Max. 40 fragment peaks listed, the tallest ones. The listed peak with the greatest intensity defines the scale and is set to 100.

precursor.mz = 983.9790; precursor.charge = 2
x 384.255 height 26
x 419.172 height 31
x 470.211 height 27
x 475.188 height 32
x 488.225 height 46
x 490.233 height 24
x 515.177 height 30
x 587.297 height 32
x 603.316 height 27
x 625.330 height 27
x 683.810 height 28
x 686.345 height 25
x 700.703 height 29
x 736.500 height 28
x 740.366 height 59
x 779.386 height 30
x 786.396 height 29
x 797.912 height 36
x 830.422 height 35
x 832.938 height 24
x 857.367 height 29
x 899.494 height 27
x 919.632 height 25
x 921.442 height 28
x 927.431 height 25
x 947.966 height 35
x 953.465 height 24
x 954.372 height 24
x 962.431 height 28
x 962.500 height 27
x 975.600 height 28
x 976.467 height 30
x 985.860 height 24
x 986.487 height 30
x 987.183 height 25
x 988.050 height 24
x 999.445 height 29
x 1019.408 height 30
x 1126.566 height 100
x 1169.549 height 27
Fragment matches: 1126.566 [y10]; 740.366 [y14++]
Top candidate: ESSALPAGQLTSLSEYASR, probability 0.40; alternatively GVAGSGGQQDRLGRWEHR selected as M+1, probability 0.05; alternatively something unlisted, probability 0.55
More than one peptide fits the precursor and some of the fragments.
Neutral mass: 1965.943 Da

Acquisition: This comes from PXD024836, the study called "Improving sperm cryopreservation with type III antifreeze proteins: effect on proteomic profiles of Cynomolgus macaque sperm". The sample: organism: Macaca fascicularis; material: sperm. The digestion used trypsin. For these measurements the instrument was timsTOF Pro.